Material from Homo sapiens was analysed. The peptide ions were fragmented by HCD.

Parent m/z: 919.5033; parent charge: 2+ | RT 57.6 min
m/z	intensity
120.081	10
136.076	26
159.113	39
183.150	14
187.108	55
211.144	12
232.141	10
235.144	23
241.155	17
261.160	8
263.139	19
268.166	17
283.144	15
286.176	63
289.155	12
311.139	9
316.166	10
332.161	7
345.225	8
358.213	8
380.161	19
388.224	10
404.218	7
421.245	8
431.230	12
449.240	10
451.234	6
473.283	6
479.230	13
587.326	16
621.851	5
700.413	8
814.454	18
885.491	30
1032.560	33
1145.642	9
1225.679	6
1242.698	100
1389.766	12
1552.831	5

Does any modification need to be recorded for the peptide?
Modifications to report: none.

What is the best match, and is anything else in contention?
SVVYFPLFANLNQLGR
Reliability: firm

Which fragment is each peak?
120.081 F immonium | 136.076 Y immonium | 159.113 a2 | 183.150 int(PL-CO) | 187.108 b2 | 211.144 int(PL) | 232.141 y2 | 235.144 int(VY-CO) | 261.160 int(LF) | 263.139 int(VY) | 268.166 b3-H2O | 283.144 int(YF-CO) | 286.176 b3 | 311.139 int(YF) | 345.225 y3 | 358.213 int(FPL) | 421.245 a4 | 431.230 b4-H2O | 449.240 b4 | 473.283 y4 | 587.326 y5 | 621.851 y11^2 | 700.413 y6 | 814.454 y7 | 885.491 y8 | 1032.560 y9 | 1145.642 y10 | 1225.679 y11-NH3 | 1242.698 y11 | 1389.766 y12 | 1552.831 y13

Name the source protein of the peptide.
Mitochondrial glutamate carrier 1 (SLC25A22, Q9H936), residues 201 to 216.